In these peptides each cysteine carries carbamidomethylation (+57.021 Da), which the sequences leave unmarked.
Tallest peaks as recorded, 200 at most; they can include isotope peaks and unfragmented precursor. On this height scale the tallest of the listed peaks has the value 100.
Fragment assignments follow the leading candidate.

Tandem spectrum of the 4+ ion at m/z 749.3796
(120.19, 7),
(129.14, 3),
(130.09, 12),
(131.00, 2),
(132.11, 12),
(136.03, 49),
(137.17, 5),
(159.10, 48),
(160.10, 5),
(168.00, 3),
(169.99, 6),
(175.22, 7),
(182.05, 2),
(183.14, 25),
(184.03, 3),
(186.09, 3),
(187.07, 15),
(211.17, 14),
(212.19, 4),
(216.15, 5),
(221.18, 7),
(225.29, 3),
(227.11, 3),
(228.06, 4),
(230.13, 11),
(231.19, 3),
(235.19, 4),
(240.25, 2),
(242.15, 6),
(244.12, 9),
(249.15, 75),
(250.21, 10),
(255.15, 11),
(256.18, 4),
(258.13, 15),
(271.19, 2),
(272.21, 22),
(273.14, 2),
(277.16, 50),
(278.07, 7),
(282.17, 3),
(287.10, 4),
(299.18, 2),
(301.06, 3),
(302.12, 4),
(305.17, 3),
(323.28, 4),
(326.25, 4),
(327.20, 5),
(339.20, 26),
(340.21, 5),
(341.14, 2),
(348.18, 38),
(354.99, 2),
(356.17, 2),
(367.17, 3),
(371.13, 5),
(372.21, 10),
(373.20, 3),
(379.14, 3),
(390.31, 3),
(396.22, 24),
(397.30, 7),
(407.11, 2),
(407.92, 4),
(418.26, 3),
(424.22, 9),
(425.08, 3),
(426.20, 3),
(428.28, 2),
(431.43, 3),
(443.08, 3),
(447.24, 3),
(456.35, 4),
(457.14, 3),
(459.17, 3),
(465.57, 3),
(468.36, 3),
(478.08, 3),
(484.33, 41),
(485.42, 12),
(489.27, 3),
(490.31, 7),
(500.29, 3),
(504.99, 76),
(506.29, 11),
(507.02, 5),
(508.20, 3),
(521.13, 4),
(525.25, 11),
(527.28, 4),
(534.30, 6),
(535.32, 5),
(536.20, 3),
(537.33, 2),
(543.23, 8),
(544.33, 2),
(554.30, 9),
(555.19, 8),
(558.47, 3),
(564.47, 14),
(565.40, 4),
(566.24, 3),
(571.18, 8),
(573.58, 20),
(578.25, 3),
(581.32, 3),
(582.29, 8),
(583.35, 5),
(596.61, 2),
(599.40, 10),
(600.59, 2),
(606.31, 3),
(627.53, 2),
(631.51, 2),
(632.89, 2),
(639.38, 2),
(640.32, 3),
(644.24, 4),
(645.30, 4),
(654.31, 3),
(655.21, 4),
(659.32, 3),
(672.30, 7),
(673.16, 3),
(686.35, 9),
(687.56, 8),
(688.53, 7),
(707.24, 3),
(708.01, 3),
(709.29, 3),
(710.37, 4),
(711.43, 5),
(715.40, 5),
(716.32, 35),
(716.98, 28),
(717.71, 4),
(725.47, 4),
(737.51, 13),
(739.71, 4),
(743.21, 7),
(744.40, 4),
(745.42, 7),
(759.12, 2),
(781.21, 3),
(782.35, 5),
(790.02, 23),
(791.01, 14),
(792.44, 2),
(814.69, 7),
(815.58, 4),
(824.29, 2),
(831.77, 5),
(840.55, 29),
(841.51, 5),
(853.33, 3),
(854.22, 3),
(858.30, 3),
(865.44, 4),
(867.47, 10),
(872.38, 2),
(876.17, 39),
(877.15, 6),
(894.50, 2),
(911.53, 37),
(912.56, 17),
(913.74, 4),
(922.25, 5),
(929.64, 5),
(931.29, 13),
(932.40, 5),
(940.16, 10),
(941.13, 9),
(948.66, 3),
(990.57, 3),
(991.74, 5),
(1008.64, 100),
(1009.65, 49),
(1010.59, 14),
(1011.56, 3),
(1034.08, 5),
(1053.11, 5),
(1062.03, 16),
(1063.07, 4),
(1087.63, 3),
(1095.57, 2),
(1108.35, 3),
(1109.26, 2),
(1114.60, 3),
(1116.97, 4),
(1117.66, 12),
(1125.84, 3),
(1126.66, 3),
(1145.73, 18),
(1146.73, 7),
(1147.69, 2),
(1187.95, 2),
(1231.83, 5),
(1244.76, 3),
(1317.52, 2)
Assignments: none made
Putative IDs: none found
Measured neutral mass: 2993.489 Da

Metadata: The sample analysed here came from Rattus norvegicus. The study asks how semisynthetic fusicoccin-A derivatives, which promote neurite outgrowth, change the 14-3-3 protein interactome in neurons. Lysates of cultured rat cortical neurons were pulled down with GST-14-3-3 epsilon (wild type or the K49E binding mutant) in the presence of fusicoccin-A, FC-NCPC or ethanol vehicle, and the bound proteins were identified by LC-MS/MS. The sample: material: cortical neuron lysate; time: 7 days in vitro; extract: GST-14-3-3 epsilon pull-down. Cleavage enzyme: trypsin. Note that the instrument was Orbitrap Fusion. MS2 resolution: low (0.5 m/z tolerance).